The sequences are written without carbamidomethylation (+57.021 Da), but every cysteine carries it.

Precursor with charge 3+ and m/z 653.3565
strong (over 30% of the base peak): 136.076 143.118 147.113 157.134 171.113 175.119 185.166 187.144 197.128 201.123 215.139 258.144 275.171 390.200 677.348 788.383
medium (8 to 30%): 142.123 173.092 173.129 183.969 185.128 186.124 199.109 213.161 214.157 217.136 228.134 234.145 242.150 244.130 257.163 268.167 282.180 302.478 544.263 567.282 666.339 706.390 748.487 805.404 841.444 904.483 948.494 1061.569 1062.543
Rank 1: LTAEELVALNVQSTVDQK
Probability: 90%
Elemental formula: C84H144N22O31; Calculated mass: 1957.0368 Da; Explained intensity: 36%; Protein: Glycine/betaine ABC transporter permease (MLI01_00620, A0A4Y4B4G6); Observed mass: 1957.048 Da
Ions assigned: 147.113 (y1); 187.144 (a2); 197.128 (b2-H2O); 215.139 (b2); 257.163 (y2-H2O); 258.144 (y2-NH3); 268.167 (b3-H2O); 275.171 (y2); 390.200 (y3); 544.263 (b5); 677.348 (y6); 788.383 (y7-NH3); 805.404 (y7); 904.483 (y8)

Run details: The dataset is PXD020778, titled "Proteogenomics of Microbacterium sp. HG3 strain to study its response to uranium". Sample: Microbacterium sp. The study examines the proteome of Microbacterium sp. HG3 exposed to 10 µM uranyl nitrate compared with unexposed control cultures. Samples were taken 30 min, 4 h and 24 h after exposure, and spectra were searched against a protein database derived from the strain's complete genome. Experimental condition: strain: HG3. Proteolytic enzyme: trypsin. Spectra were acquired on Q Exactive HF.